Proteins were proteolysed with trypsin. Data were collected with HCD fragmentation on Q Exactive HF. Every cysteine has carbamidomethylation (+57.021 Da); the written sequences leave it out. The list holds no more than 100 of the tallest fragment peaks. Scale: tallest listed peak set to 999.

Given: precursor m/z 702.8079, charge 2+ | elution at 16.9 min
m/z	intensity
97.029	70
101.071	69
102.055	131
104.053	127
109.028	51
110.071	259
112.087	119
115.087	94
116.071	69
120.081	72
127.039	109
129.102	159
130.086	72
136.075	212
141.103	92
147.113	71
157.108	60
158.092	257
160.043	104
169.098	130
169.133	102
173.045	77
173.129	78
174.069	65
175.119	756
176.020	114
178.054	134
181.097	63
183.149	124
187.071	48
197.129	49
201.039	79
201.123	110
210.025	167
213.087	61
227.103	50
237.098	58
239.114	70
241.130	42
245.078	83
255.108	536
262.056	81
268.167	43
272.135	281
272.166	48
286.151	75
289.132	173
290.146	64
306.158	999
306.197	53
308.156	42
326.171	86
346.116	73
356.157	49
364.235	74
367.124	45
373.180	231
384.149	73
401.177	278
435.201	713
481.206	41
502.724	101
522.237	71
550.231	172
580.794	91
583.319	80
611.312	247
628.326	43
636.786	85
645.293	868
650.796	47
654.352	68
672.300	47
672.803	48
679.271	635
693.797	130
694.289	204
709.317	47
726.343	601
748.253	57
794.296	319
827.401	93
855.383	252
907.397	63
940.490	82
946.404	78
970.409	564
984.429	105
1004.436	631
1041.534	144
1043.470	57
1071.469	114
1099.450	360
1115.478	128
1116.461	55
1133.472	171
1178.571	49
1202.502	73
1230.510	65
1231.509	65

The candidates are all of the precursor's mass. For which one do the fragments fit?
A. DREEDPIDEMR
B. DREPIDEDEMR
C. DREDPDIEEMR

Option B.

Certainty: very high, 99%
Explained peaks: 175.12 is y1, 306.16 is y2, 435.20 is y3, 550.23 is y4, 679.27 is y5, 794.30 is y6, 1004.44 is y8, 502.72 is y8++, 1133.47 is y9, 645.29 is y10++, 272.14 is b2, 401.18 is b3, 611.31 is b5, 726.34 is b6, 855.38 is b7, 970.41 is b8, 1099.45 is b9, 157.11 is y1-H2O, 158.09 is y1-NH3, 289.13 is y2-NH3, 1115.48 is y9-H2O, 1116.46 is y9-NH3, 636.79 is y10-NH3++, 255.11 is b2-NH3, 384.15 is b3-NH3, 481.21 is b4-NH3, 709.32 is b6-NH3, 373.18 is a3, 583.32 is a5, 693.80 is precursor-H2O++, 694.29 is precursor-NH3++, 227.10 is int. EP, 245.08 is int. DE, 286.15 is int. RE, 326.17 is int. PID, 102.06 is imm. E, 104.05 is imm. M, 112.09 is imm. R-NH3